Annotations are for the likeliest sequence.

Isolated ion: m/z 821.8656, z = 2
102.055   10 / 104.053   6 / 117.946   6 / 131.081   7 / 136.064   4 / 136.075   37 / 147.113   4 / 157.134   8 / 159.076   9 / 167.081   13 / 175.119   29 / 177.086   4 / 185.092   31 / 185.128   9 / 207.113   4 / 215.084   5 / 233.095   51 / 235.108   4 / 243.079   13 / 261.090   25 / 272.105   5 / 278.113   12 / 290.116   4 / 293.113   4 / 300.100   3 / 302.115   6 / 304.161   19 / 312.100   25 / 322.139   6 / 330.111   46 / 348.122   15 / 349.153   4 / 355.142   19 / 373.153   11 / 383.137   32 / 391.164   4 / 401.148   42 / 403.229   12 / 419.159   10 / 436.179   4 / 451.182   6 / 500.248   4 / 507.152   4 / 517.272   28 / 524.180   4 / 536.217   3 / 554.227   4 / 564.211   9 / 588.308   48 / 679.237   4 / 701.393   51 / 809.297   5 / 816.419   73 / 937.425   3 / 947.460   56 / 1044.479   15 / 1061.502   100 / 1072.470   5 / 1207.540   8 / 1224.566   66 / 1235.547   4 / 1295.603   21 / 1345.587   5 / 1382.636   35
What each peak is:
175.119  y1 +R
304.161  y2 +E
403.229  y3 +V
517.272  y4 +N
588.308  y5 +A
701.393  y6 +L
816.419  y7 +D
947.460  y8 +M
1061.502  y9 +N
1224.566  y10 +Y
1295.603  y11 +A
1382.636  y12 +S
261.090  b2 +EM
348.122  b3 +S
419.159  b4 +A
500.248  y4-NH3
1044.479  y9-NH3
1207.540  y10-NH3
243.079  b2-H2O
330.111  b3-H2O
401.148  b4-H2O
564.211  b5-H2O
679.237  b6-NH3
809.297  b7-H2O
102.055  a1
233.095  a2
391.164  a4
131.081  int SA-CO
157.134  int LA-CO
159.076  int SA
185.128  int LA
207.113  int AY-CO
235.108  int AY
272.105  int MSA-H2O
278.113  int YN
290.116  int MSA
322.139  int SAY
436.179  int SAYN
524.180  int YNMD
104.053  imm(M)
136.075  imm(Y)
Peptide candidates:
- EMSAYNMDLANVER (0.99)
PTMs: none; Matched intensity: 82%; Cleavages seen: 12 of 13; Protein: glycine--tRNA ligase (AXG93_4804s1110, A0A176VQ75); Precursor neutral mass: 1641.717 Da

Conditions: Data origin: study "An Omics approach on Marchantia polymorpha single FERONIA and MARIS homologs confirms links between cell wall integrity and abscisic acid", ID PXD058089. This one is from Marchantia polymorpha. Recorded for this sample: run type: fraction series; material: thallus with rhizoids; pooled conditions: Tak-1, Tak-2, Mpfer-1, Mpmri-1; extract: strong cation exchange fractionation; fraction: SCX fraction 5. The proteins underwent trypsin digestion. Instrument used: Q Exactive Plus. Fragmentation used: HCD.